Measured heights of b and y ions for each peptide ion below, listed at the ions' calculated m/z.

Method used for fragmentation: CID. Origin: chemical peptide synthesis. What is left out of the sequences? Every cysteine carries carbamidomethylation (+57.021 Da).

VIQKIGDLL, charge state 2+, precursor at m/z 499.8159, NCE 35
213.160 30 b2
235.160 1 b4++
245.186 4 y2
291.702 1 b5++
320.213 1 b6++
341.218 12 b3
360.213 2 y3
377.727 1 b7++
393.740 19 y7++
417.234 3 y4
434.269 13 b8++
450.282 15 y8++
469.313 4 b4
530.318 6 y5
582.397 7 b5
639.419 6 b6
658.413 24 y6
754.446 8 b7
786.472 100 y7
867.530 12 b8
899.556 2 y8

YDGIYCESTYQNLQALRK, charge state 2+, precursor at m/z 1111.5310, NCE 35
336.119 1 b3
416.298 2 y3
449.203 2 b4
487.335 8 y4
567.325 1 y9++
612.266 1 b5
615.394 8 y5
661.365 1 y11++
725.886 1 y12++
728.478 5 y6
772.297 1 b6
805.901 7 y13++
842.521 14 y7
887.433 23 y14++
901.340 3 b7
943.975 3 y15++
970.579 17 y8
972.486 100 y16++
988.372 2 b8
1029.999 5 y17++
1038.478 5 b17++
1089.419 5 b9
1133.643 14 y9
1234.690 13 y10
1252.483 2 b10
1321.722 23 y11
1380.541 2 b11
1450.765 11 y12
1494.584 1 b12
1607.668 2 b13
1610.796 12 y13
1735.727 2 b14
1773.859 7 y14
1806.764 1 b15
1886.943 1 y15
1919.848 1 b16
1943.964 1 y16

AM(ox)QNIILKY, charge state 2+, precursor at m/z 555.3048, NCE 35
182.081 11 y1
219.080 6 b2
310.176 67 y2
347.138 4 b3
382.239 1 y6++
423.260 33 y3
446.269 2 y7++
461.181 4 b4
464.768 23 b8++
519.786 11 y8++
536.344 31 y4
574.265 32 b5
649.428 5 y5
687.349 34 b6
763.471 11 y6
800.433 100 b7
891.530 28 y7
928.528 17 b8
1038.565 1 y8

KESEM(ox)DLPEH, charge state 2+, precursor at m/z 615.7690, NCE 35
258.145 6 b2
285.119 8 y2
311.131 4 b5++
345.177 2 b3
379.163 5 y6++
382.172 57 y3
425.187 3 b7++
443.684 2 y7++
474.219 6 b4
487.200 3 y8++
495.256 62 y4
610.283 5 y5
621.255 2 b5
736.282 60 b6
757.319 16 y6
849.366 54 b7
886.361 3 y7
946.419 7 b8
973.393 18 y8
1075.461 100 b9
1102.436 27 y9

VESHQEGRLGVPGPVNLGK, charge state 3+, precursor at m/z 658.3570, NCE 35
204.134 2 y2
216.134 1 y4++
227.108 1 b4++
229.118 3 b2
314.195 2 y6++
316.150 1 b3
317.218 2 y3
342.706 1 y7++
391.232 53 y8++
431.261 2 y4
440.766 2 y9++
453.209 5 b4
462.220 7 b8++
518.762 7 b9++
525.819 1 y11++
530.330 1 y5
547.273 32 b10++
581.268 6 b5
596.807 98 b11++
603.870 1 y12++
627.382 9 y6
632.380 26 y13++
645.333 4 b12++
673.844 6 b13++
684.404 11 y7
696.902 9 y14++
710.310 9 b6
722.371 1 b14++
760.931 36 y15++
767.332 1 b7
771.905 4 b15++
781.457 100 y8
829.460 15 y16++
872.976 39 y17++
880.525 2 y9
885.468 9 b17++
913.979 9 b18++
923.433 3 b8
937.498 9 y18++
937.547 9 y10
1036.517 1 b9
1050.631 2 y11
1093.538 4 b10
1192.607 26 b11
1263.753 1 y13
1289.660 1 b12
1346.681 1 b13
1392.796 1 y14

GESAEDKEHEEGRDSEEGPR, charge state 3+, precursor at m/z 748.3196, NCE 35
274.103 3 b3
329.193 37 y3
345.140 7 b4
458.236 19 y4
492.207 3 b9++
501.734 68 y9++
566.255 28 y10++
587.278 1 y5
589.210 8 b6
630.776 14 y11++
674.310 49 y6
699.306 89 y12++
717.305 18 b7
727.811 12 b13++
763.827 26 y13++
785.324 28 b14++
789.337 7 y7
827.874 100 y14++
828.840 22 b15++
846.348 12 b8
885.388 64 y15++
893.362 28 b16++
949.909 45 y16++
957.883 60 b17++
983.406 4 b9
985.428 23 y17++
986.394 12 b18++
1002.460 3 y9
1028.944 70 y18++
1093.465 1 y19++
1112.449 11 b10
1241.492 13 b11
1260.545 1 y11
1397.604 1 y12

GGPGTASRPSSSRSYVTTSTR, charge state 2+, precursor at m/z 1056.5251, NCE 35
363.199 1 y3
441.209 1 b6
528.241 2 b7
599.800 5 b13++
643.316 2 b14++
684.342 18 b8
774.382 2 b16++
781.395 2 b9
824.906 2 b17++
827.426 9 y7
836.424 1 y15++
868.427 3 b10
871.943 4 y16++
914.458 16 y8
918.945 9 b19++
922.466 5 y17++
950.977 4 y18++
955.459 13 b11
969.469 100 b20++
999.504 16 y19++
1028.014 30 y20++
1042.491 6 b12
1070.559 7 y9
1157.591 7 y10
1198.592 5 b13
1244.623 3 y11
1428.708 8 y13
1836.883 1 b19
1937.931 1 b20

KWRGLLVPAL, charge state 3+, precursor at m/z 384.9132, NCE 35
132.102 13 y1
158.094 1 b2++
203.139 2 y2
236.145 1 b3++
300.192 5 y3
315.182 1 b2
321.198 1 b5++
377.740 1 b6++
399.260 1 y4
419.779 1 y8++
427.274 25 b7++
471.283 1 b3
475.800 7 b8++
511.319 76 b9++
512.344 100 y5
528.304 1 b4
641.388 1 b5
682.450 1 y7
754.472 1 b6
853.541 1 b7

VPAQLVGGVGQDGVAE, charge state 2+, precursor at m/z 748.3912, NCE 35
219.098 5 y2
268.166 1 b3
318.166 1 y3
375.187 1 y4
396.224 1 b4
490.214 3 y5
509.308 8 b5
608.377 39 b6
618.273 3 y6
665.398 8 b7
675.294 100 y7
722.420 4 b8
774.363 2 y8
821.488 34 b9
831.384 3 y9
878.509 2 b10
888.406 38 y10
987.474 6 y11
1006.568 9 b11
1100.558 2 y12
1121.595 4 b12
1178.616 14 b13
1228.617 1 y13
1277.685 43 b14
1348.722 2 b15

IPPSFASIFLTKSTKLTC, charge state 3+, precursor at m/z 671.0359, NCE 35
211.144 3 b2
280.096 1 y2
308.197 1 b3
311.665 1 y5++
355.181 1 y6++
393.180 1 y3
395.229 1 b4
419.229 1 y7++
521.275 1 y4
526.294 1 y9++
542.297 1 b5
599.829 1 y10++
613.334 1 b6
622.323 1 y5
651.876 4 b12++
656.371 1 y11++
695.392 1 b13++
699.887 1 y12++
700.366 1 b7
709.355 2 y6
735.405 2 y13++
745.916 1 b14++
808.939 2 y14++
813.451 1 b8
837.450 1 y7
852.455 3 y15++
866.506 1 b16++
900.982 100 y16++
917.030 1 b17++
938.498 1 y8
949.508 6 y17++
960.519 1 b9
1051.582 1 y9
1073.603 1 b10
1174.651 1 b11
1198.650 1 y10
1311.734 1 y11
1398.766 1 y12

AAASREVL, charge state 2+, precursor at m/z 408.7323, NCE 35
132.102 27 y1
143.081 22 b2
214.119 8 b3
229.130 1 b5++
231.170 6 y2
293.651 2 b6++
301.151 2 b4
302.177 1 y5++
337.695 33 y6++
343.185 62 b7++
360.213 2 y3
373.214 9 y7++
457.252 4 b5
516.314 4 y4
586.294 14 b6
603.346 25 y5
674.383 90 y6
685.363 100 b7
745.420 3 y7

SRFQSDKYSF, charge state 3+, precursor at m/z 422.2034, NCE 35
166.086 45 y1
196.108 1 b3++
244.140 19 b2
253.118 9 y2
260.137 24 b4++
303.653 14 b5++
330.155 3 y5++
361.167 13 b6++
373.671 25 y6++
391.209 9 b3
416.182 70 y3
437.701 2 y7++
506.746 13 b8++
511.235 28 y8++
519.267 17 b4
544.277 12 y4
550.262 100 b9++
589.285 1 y9++
606.299 2 b5
659.304 22 y5
721.326 2 b6
746.336 30 y6
849.421 1 b7
1012.485 1 b8